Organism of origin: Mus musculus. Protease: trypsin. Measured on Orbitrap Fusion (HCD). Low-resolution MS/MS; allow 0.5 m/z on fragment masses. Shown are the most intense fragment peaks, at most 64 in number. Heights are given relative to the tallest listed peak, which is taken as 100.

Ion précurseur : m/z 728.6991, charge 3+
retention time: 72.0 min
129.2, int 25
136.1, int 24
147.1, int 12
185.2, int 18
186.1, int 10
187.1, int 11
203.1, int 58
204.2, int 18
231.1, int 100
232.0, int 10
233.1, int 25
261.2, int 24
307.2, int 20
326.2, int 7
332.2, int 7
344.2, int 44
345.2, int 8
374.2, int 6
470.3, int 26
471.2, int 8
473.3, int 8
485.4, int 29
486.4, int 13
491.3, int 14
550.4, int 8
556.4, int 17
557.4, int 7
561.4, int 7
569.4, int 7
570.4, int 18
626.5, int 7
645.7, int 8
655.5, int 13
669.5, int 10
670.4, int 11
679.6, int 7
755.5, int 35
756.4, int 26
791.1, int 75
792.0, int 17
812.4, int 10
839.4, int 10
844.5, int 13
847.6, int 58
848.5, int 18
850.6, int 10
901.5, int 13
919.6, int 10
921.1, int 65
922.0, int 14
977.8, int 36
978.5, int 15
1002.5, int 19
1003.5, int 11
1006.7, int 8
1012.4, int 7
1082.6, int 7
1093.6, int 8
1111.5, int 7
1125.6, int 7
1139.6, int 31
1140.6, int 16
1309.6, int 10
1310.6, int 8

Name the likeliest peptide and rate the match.
TELFIAAEGIHTGQFVYCGK
Confidence: 0.99

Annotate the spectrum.
y1-H2O = 129.2 | imm. Y = 136.1 | y1 = 147.1 | y2-NH3 = 187.1 | a2 = 203.1 | y2 = 204.2 | b2 = 231.1 | y3 = 307.2 | b3-H2O = 326.2 | b3 = 344.2 | y4 = 470.3 | y4 isotope = 471.2 | b4-H2O = 473.3 | b4 = 491.3 | y10-H2O++ = 561.4 | y5 = 569.4 | y10++ = 570.4 | y12++ = 655.5 | y14++ = 755.5 | y15++ = 791.1 | y7 = 844.5 | y16++ = 847.6 | y8 = 901.5 | y17++ = 921.1 | y18++ = 977.8 | y9 = 1002.5 | y9 isotope = 1003.5 | y10 = 1139.6 | y10 isotope = 1140.6 | y12 = 1309.6 | y12 isotope = 1310.6

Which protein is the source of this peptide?
Large ribosomal subunit protein uL2 (Rpl8, P62918), residues 73 to 92 (not unique: other genes encoding it, 1).